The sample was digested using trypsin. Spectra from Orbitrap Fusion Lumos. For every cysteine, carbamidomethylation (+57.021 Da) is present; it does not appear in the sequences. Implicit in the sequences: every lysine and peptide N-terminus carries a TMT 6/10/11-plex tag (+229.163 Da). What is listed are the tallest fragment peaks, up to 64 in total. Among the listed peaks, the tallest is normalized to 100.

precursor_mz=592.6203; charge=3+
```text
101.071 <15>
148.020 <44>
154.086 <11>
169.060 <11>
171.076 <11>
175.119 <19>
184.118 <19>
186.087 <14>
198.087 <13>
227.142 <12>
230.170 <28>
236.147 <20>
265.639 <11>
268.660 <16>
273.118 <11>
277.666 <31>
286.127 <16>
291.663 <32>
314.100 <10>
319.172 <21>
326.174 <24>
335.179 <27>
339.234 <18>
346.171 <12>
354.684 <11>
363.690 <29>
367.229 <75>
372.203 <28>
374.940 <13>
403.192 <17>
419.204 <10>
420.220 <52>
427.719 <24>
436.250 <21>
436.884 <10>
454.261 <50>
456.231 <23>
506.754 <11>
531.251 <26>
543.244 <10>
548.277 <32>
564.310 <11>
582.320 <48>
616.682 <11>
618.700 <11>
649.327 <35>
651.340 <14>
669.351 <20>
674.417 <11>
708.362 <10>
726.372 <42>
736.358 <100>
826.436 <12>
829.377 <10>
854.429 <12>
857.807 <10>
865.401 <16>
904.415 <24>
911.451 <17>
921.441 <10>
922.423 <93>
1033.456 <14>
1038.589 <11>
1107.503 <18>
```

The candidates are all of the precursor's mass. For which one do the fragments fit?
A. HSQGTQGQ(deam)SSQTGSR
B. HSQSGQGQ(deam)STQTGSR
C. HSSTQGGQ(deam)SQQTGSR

Pick B, HSQSGQGQ(deam)STQTGSR. Matched ions (b and y): 9 for A, 22 for B and 7 for C.

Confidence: confident, 99%
Peaks accounted for: 101.071 -> Imm-Q | 175.119 -> y1 | 184.118 -> b1 2+ | 186.087 -> internal GQ | 230.170 -> whole tag | 265.639 -> y5-H2O 2+ | 273.118 -> internal QSG | 291.663 -> b3 2+ | 319.172 -> y3 | 326.174 -> b4-H2O 2+ | 335.179 -> b4 2+ | 339.234 -> a1 | 354.684 -> b5-H2O 2+ | 363.690 -> b5 2+ | 367.229 -> b1 | 403.192 -> y4-NH3 | 419.204 -> b6-NH3 2+ | 420.220 -> y4 | 427.719 -> b6 2+ | 436.250 -> b2-H2O | 454.261 -> b2 | 456.231 -> b7 2+ | 531.251 -> y5-NH3 | 548.277 -> y5 | 564.310 -> b3-H2O | 582.320 -> b3 | 649.327 -> y6 | 651.340 -> b4-H2O | 669.351 -> b4 | 708.362 -> b5-H2O | 726.372 -> b5 | 736.358 -> y7 | 826.436 -> a6 | 854.429 -> b6 | 865.401 -> y8 | 904.415 -> y9-H2O | 911.451 -> b7 | 922.423 -> y9 | 1033.456 -> y10-NH3 | 1107.503 -> y11